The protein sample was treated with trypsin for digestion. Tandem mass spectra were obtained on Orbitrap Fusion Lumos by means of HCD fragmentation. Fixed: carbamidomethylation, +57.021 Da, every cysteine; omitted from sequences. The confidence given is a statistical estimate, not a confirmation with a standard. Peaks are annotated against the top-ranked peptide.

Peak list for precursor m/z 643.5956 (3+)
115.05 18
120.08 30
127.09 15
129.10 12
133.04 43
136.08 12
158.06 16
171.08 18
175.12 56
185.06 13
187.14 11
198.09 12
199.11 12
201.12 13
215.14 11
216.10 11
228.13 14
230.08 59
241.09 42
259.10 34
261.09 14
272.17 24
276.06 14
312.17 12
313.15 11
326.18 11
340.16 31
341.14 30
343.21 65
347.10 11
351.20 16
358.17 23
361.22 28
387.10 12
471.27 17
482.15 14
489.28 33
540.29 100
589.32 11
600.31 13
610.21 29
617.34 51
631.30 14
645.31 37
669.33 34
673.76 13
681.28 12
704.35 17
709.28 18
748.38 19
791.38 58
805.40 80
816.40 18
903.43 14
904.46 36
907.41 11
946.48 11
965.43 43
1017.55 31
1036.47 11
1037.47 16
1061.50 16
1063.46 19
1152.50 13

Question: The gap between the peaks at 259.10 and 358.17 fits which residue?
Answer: The peaks are 99.07 apart, matching valine (V) with residue mass 99.07.

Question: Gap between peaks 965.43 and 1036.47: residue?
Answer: With a residue mass of 71.04, alanine (A) matches the gap of 71.04.

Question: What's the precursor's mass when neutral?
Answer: The neutral mass is 1927.765 Da, from (m/z − 1.00728) × 3.

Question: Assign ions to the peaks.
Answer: 175.12 -> y1 | 361.22 -> y3 | 489.28 -> y4 | 617.34 -> y5 | 748.38 -> y6 | 805.40 -> y7 | 965.43 -> y8 | 1036.47 -> y9 | 158.06 -> b1 | 259.10 -> b2 | 358.17 -> b3 | 343.21 -> y3-18 | 471.27 -> y4-18 | 600.31 -> y5-17 | 241.09 -> b2-18 | 340.16 -> b3-18 | 341.14 -> b3-17 | 347.10 -> internal-CDA | 133.04 -> C(cam) immonium

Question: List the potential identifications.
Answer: [+43.0058]-NTVMECDACGMQQSVR [fairly confident, 90%]